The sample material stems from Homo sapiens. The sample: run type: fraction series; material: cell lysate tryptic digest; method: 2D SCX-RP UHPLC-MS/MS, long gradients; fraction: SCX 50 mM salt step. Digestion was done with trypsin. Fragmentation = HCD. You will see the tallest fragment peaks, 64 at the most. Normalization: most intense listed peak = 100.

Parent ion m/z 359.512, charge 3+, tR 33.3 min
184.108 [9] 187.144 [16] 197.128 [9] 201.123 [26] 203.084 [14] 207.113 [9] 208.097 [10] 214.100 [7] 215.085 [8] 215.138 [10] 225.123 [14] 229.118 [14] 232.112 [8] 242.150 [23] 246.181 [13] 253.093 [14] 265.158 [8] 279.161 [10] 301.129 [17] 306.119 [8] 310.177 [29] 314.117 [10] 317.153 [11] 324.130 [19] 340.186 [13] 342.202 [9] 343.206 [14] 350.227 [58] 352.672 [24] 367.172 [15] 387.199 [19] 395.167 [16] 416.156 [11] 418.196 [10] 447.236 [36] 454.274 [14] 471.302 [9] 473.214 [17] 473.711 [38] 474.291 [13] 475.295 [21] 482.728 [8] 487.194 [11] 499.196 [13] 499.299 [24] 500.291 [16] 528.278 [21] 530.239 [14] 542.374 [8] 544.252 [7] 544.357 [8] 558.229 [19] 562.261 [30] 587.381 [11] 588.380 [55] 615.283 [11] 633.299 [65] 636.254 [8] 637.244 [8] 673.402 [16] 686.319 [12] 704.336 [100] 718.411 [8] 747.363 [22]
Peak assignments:
| m/z | ion |
|---|---|
| 310.177 | y2 +YK |
| 447.236 | y3 +H |
| 562.261 | y4 +D |
| 633.299 | y5 +A |
| 317.153 | y5^2 |
| 704.336 | y6 +A |
| 352.672 | y6^2 |
| 418.196 | y7^2 +M |
| 242.150 | b2 +LQ |
| 544.252 | y4-H2O |
| 615.283 | y5-H2O |
| 473.214 | y8-H2O^2 |
| 473.711 | y8-NH3^2 |
| 225.123 | b2-NH3 |
| 324.130 | int(ADH) |
| 395.167 | int(AADH) |
| 416.156 | int(DHY) |
| 487.194 | int(ADHY) |
Assignment: LQMAADHYK
Match confidence: 99%
Runners-up: nothing close
Modified residues: none | Calculated mass: 1075.5121 Da | Bonds covered: 6 of 8 | Organism: Homo sapiens | Observed mass: 1075.514 Da | Order not shown by the fragments: L1-Q2, Y8-K9